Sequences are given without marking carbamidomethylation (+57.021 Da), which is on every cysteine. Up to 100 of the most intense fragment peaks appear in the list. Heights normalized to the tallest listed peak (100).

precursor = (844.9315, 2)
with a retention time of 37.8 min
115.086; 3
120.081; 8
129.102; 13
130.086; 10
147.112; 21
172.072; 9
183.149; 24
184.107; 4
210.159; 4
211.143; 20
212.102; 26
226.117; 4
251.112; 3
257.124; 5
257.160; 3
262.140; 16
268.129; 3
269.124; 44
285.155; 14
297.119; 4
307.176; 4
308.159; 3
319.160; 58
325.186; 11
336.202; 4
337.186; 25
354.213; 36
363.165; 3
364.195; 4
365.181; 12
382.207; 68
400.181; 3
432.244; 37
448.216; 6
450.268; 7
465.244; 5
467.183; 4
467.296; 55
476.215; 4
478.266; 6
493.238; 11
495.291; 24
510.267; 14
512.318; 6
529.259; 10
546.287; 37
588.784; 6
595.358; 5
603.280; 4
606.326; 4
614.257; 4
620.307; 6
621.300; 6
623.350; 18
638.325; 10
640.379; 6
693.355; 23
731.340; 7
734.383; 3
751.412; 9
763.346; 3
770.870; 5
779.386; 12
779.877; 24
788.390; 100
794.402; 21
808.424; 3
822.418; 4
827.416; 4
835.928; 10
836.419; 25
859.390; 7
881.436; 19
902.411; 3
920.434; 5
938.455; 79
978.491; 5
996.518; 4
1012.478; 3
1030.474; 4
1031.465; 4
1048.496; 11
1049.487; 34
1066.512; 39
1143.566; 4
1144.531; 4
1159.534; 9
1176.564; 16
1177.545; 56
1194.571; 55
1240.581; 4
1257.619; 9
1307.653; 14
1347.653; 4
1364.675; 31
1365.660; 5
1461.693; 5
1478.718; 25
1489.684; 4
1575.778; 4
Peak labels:
ion	m/z
y1	147.11
y2	262.14
y3	319.16
y4	432.24
y5	546.29
y6	693.36
y7	794.40
y8	881.44
y9	938.46
y10	1066.51
y11	1194.57
y12	1307.65
y13	1364.68
y14	1478.72
y15	1575.78
y15++	788.39
b2	211.14
b3	325.19
b4	382.21
b5	495.29
b6	623.35
b7	751.41
b8	808.42
b11	1143.57
b12	1257.62
y1-H2O	129.10
y1-NH3	130.09
y5-NH3	529.26
y10-H2O	1048.50
y10-NH3	1049.49
y11-H2O	1176.56
y11-NH3	1177.55
y11-H2O++	588.78
y13-NH3	1347.65
y14-NH3	1461.69
y15-H2O++	779.39
y15-NH3++	779.88
b3-H2O	307.18
b3-NH3	308.16
b4-H2O	364.20
b4-NH3	365.18
b5-NH3	478.27
b6-NH3	606.33
b7-NH3	734.38
b10-H2O	978.49
b12-NH3	1240.58
a2	183.15
a4	354.21
a5	467.30
a6	595.36
precursor-H2O++	835.93
precursor-NH3++	836.42
internal NG	172.07
internal PN-CO	184.11
internal PN	212.10
internal QQ	257.12
internal PNG	269.12
internal NGI	285.16
internal TFN	363.17
internal NLGD	400.18
internal PNGIQ	510.27
internal PNGIQQ	638.33
F immonium	120.08
First choice: LPNGIQQGSTFNLGDK
Chance of being right: 99%
Mods: none
Measured neutral mass: 1687.848 Da
Residues whose order the peaks leave open: none

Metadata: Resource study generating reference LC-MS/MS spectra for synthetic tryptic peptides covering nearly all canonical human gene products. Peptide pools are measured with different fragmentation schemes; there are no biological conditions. Sample conditions: run type: standard. The peptide ions were fragmented by HCD. Source: synthetic peptides.